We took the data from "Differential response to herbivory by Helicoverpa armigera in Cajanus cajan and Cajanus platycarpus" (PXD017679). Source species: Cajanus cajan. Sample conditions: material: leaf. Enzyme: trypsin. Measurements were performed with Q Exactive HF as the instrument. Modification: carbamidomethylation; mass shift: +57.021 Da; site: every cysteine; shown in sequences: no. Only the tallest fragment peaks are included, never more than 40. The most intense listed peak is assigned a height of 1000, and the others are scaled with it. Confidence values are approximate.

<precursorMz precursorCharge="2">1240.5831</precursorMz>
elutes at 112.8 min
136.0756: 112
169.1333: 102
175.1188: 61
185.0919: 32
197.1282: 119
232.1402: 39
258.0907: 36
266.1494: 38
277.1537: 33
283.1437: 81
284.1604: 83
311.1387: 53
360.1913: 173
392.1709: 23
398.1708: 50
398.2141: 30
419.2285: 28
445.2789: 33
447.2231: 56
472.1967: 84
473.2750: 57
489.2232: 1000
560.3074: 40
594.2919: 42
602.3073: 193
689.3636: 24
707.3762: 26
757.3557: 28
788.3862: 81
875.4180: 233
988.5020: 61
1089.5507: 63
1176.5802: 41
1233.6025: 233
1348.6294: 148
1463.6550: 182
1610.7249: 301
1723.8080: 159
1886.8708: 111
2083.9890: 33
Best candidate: YFSPVYLFDDGSTISWIPCGR
Reliability: confident
Modified residues: only the fixed ones | Precursor mass error: -0.1 ppm | Share of listed intensity explained: 95% | Protein match: Phosphoribulokinase (KK1_000611, A0A151SI13) | Location: 286-306 | Taxon: Cajanus cajan | Measured neutral mass: 2479.152 Da | Stretches of unproven order: Y1-F2, P4-V5
Labelled peaks: immonium Y (136.0756), PV-CO internal (169.1333), y1 (175.1188), SP internal (185.0919), PV internal (197.1282), y2 (232.1402), PC internal (258.0907), SPV-H2O internal (266.1494), YL internal (277.1537), a2 (283.1437), SPV internal (284.1604), b2 (311.1387), PVY internal (360.1913), y3 (392.1709), b3 (398.1708), SPVY internal (447.2231), y4-NH3 (472.1967), PVYL internal (473.2750), y4 (489.2232), b5 (594.2919), y5 (602.3073), b6 (757.3557), y6 (788.3862), y7 (875.4180), y8 (988.5020), y9 (1089.5507), y10 (1176.5802), y11 (1233.6025), y12 (1348.6294), y13 (1463.6550), y14 (1610.7249), y15 (1723.8080), y16 (1886.8708)